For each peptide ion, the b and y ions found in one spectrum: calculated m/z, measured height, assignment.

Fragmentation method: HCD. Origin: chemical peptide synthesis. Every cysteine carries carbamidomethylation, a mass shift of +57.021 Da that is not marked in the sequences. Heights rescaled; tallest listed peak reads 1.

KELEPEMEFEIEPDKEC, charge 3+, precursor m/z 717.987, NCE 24
179.048 | 0.087 [y1]
258.145 | 0.011 [b2]
308.091 | 0.023 [y2]
324.637 | 0.201 [y5^2+]
371.229 | 0.024 [b3]
389.158 | 0.017 [y6^2+]
429.207 | 0.004 [b7^2+]
436.186 | 0.034 [y3]
445.700 | 0.041 [y7^2+]
493.729 | 0.046 [b8^2+]
500.271 | 0.208 [b4]
510.221 | 0.011 [y8^2+]
551.213 | 0.031 [y4]
567.263 | 0.091 [b9^2+]
583.755 | 0.028 [y9^2+]
597.324 | 0.005 [b5]
631.784 | 0.264 [b10^2+]
648.266 | 1.000 [y5]
648.277 | 1.000 [y10^2+]
688.326 | 0.139 [b11^2+]
713.797 | 0.004 [y11^2+]
726.367 | 0.052 [b6]
752.847 | 0.111 [b12^2+]
777.308 | 0.294 [y6]
778.318 | 0.072 [y12^2+]
826.845 | 0.042 [y13^2+]
857.407 | 0.062 [b7]
890.392 | 0.182 [y7]
922.935 | 0.004 [b15^2+]
986.450 | 0.177 [b8]
987.456 | 0.153 [b16^2+]
1019.435 | 0.053 [y8]
1133.518 | 0.097 [b9]
1166.503 | 0.023 [y9]
1262.561 | 0.288 [b10]
1375.645 | 0.055 [b11]
1504.688 | 0.035 [b12]

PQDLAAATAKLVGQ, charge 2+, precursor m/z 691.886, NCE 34
147.076 | 0.044 [y1]
204.098 | 0.048 [y2]
226.119 | 0.572 [b2]
303.166 | 0.041 [y3]
341.146 | 1.000 [b3]
416.250 | 0.020 [y4]
454.230 | 0.321 [b4]
484.264 | 0.016 [b10^2+]
525.267 | 0.241 [b5]
540.806 | 0.142 [b11^2+]
544.345 | 0.103 [y5]
590.340 | 0.040 [b12^2+]
596.304 | 0.215 [b6]
615.382 | 0.052 [y6]
618.851 | 0.033 [b13^2+]
667.341 | 0.107 [b7]
716.430 | 0.063 [y7]
768.389 | 0.068 [b8]
787.467 | 0.086 [y8]
858.504 | 0.085 [y9]
929.541 | 0.077 [y10]
967.521 | 0.060 [b10]
1042.625 | 0.029 [y11]
1080.605 | 0.041 [b11]
1157.652 | 0.059 [y12]
1179.673 | 0.018 [b12]
1285.711 | 0.016 [y13]

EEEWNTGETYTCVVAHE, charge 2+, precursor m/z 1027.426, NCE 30
148.060 | 0.047 [y1]
259.092 | 0.706 [b2]
285.119 | 0.971 [y2]
356.156 | 0.856 [y3]
388.135 | 1.000 [b3]
455.225 | 0.576 [y4]
554.293 | 0.222 [y5]
574.214 | 0.162 [b4]
688.257 | 0.132 [b5]
714.324 | 0.361 [y6]
789.305 | 0.106 [b6]
815.372 | 0.526 [y7]
978.435 | 0.479 [y8]
1079.483 | 0.666 [y9]
1208.525 | 0.268 [y10]
1265.547 | 0.795 [y11]
1366.594 | 0.506 [y12]
1480.637 | 0.437 [y13]
1666.717 | 0.081 [y14]

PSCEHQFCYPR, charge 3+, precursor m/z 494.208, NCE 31
175.119 | 0.135 [y1]
185.092 | 0.083 [b2]
272.172 | 0.195 [y2]
298.136 | 0.018 [y4^2+]
306.116 | 0.079 [b5^2+]
345.123 | 0.017 [b3]
370.145 | 0.209 [b6^2+]
371.671 | 0.015 [y5^2+]
435.235 | 0.166 [y3]
443.679 | 0.018 [b7^2+]
474.165 | 0.049 [b4]
504.229 | 0.202 [y7^2+]
568.751 | 0.041 [y8^2+]
595.266 | 0.301 [y4]
611.224 | 0.149 [b5]
648.766 | 0.208 [y9^2+]
692.282 | 1.000 [y10^2+]
739.283 | 0.038 [b6]
742.334 | 0.391 [y5]
870.393 | 0.183 [y6]
1007.452 | 0.056 [y7]
1136.494 | 0.028 [y8]